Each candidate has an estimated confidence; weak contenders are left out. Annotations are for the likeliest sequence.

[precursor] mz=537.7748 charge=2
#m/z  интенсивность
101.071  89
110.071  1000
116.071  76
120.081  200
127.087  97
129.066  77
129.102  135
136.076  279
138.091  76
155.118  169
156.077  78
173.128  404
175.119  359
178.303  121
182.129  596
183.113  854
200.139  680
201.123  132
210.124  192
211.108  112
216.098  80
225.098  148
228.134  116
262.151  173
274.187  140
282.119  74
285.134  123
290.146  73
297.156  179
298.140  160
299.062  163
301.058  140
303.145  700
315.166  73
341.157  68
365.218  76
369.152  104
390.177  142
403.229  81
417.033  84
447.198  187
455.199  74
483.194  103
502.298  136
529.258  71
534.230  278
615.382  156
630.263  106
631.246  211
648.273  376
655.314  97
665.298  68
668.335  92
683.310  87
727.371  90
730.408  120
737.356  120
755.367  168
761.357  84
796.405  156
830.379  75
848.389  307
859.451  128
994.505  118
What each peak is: y1 = 175.119 | y2 = 274.187 | y3 = 403.229 | y4 = 502.298 | y5 = 615.382 | y6 = 730.408 | y7 = 859.451 | b2 = 216.098 | p-NH3(2+) = 529.258
Best hit: TNEDLVEVR (high, 90%)
Chemical formula: C44H75N13O18 | Calculated monoisotopic mass: 1073.5353 Da | Error: -0.2 ppm | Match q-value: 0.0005 | Measured neutral mass: 1073.535 Da | Termini: one end was not made by the enzyme | Order not fixed by the main ion series: T1-N2

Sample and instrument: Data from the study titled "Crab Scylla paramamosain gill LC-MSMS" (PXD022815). Source species: Scylla paramamosain. The proteins had been digested by trypsin. The mass spectrometer used was Orbitrap Fusion Lumos, with HCD as the fragmentation method.